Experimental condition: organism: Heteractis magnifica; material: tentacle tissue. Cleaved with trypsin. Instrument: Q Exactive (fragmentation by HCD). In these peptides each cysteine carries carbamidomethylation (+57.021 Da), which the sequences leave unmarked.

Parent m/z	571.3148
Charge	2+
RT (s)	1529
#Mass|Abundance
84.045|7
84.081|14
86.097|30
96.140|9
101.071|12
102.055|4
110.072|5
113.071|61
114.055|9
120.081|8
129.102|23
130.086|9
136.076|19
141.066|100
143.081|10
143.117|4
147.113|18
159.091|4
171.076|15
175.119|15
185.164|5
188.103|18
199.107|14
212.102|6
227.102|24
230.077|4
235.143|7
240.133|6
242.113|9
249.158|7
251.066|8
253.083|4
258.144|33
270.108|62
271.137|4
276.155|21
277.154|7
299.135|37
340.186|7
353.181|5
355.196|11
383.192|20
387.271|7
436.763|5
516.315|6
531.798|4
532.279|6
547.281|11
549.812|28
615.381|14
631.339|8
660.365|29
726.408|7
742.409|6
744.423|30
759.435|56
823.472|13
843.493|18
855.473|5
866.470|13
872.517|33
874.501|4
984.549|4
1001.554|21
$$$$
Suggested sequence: (+26)-SGQIDVELVR [favoured, 70%]; else other [outside chance, 30%]
Precursor neutral mass: 1140.615 Da
Ion assignments: 84.045 is immonium E-H2O, 86.097 is immonium L/I, 101.071 is immonium Q, 102.055 is immonium E, 114.055 is b1, 143.081 is a2, 171.076 is b2, 175.119 is y1, 271.137 is a3, 299.135 is b3, 387.271 is y3, 516.315 is y4, 615.381 is y5, 843.493 is y7